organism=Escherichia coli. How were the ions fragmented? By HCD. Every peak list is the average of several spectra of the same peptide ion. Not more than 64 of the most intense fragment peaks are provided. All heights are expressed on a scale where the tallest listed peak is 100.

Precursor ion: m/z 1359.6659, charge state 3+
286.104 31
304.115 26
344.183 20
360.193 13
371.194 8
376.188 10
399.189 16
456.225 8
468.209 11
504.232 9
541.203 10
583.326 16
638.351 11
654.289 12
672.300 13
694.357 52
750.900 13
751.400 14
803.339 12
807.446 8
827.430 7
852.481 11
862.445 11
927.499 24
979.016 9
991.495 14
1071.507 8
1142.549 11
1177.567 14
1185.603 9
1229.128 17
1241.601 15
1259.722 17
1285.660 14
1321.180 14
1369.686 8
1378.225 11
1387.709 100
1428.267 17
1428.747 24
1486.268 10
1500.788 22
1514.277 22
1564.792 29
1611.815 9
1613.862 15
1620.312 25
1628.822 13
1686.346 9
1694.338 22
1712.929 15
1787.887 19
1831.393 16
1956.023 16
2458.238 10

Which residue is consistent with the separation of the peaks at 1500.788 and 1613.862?
Taking the difference yields 113.074, in agreement with leucine or isoleucine (L/I), residue mass 113.084.

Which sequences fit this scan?
SESLSWMQTGDTLALSGELDQDVLLPLWEMREEAVK, 0.99

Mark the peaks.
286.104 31 b3-H2O
304.115 26 b3
344.183 20 ?
360.193 13 ?
371.194 8 ?
376.188 10 ?
399.189 16 b4-H2O
456.225 8 ?
468.209 11 ?
504.232 9 b5
541.203 10 ?
583.326 16 ?
638.351 11 ?
654.289 12 ?
672.300 13 b6-H2O
694.357 52 y11(2+)
750.900 13 y12(2+)
751.400 14 y12(2+)+i
803.339 12 b7-H2O
807.446 8 y13(2+)
827.430 7 ?
852.481 11 ?
862.445 11 y7
927.499 24 ?
979.016 9 ?
991.495 14 y8
1071.507 8 ?
1142.549 11 ?
1177.567 14 y9
1185.603 9 y20(2+)
1229.128 17 y21(2+)
1241.601 15 ?
1259.722 17 ?
1285.660 14 y22(2+)
1321.180 14 y23(2+)
1369.686 8 y11-H2O
1378.225 11 ?
1387.709 100 y11
1428.267 17 y25(2+)
1428.747 24 y25(2+)+i
1486.268 10 ?
1500.788 22 y12
1514.277 22 y27(2+)
1564.792 29 y28(2+)
1611.815 9 ?
1613.862 15 y13
1620.312 25 y29-NH3(2+)
1628.822 13 y29(2+)
1686.346 9 ?
1694.338 22 y30(2+)
1712.929 15 y14
1787.887 19 ?
1831.393 16 ?
1956.023 16 y16
2458.238 10 ?

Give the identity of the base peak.
m/z 1387.709, ion y11, the last 11 residues (PLWEMREEAVK), charge 1+.